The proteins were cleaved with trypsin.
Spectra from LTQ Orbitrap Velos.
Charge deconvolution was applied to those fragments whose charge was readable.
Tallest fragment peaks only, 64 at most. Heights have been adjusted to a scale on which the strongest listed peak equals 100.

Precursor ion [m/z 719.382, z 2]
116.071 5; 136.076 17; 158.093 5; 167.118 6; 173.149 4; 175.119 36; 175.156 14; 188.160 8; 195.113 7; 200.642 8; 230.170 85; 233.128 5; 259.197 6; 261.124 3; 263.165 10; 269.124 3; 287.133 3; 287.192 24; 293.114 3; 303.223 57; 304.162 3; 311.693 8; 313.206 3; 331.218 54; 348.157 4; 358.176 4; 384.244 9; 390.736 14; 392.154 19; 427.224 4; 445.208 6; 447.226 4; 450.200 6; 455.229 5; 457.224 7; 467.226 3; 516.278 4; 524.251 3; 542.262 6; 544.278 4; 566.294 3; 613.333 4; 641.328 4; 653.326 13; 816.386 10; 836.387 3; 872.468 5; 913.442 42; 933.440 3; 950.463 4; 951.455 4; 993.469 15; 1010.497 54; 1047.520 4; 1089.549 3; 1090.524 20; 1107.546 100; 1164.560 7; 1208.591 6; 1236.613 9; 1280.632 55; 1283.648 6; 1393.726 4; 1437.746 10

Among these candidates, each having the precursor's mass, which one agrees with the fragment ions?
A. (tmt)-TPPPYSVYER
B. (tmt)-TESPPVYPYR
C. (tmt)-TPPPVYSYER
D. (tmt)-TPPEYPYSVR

Best fit: A

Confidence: 99%
Fragment annotation:
* 1107.546 = y9
* 230.170 = intact tag
* 303.223 = a1
* 1010.497 = y8
* 331.218 = b1
* 913.442 = y7
* 175.119 = y1
* 1090.524 = y9-NH3
* 136.076 = imm. Y
* 993.469 = y8-NH3
* 653.326 = y5
* 816.386 = y6
* 457.224 = y7^2
* 195.113 = PP internal
* 542.262 = PPPYS internal
* 167.118 = PP-CO internal
* 450.200 = y3-NH3
* 445.208 = PPYS internal
* 872.468 = b6
* 233.128 = PY-CO internal
* 158.093 = y1-NH3
* 455.229 = PPPY internal
* 348.157 = PYS internal
* 544.278 = PPYSV internal
* 641.328 = PPPYSV internal
* 358.176 = PPY internal
* 447.226 = PYSV internal
* 293.114 = YE internal
* 261.124 = PY internal
* 566.294 = y4
* 304.162 = y2
* 287.133 = y2-NH3
* 467.226 = y3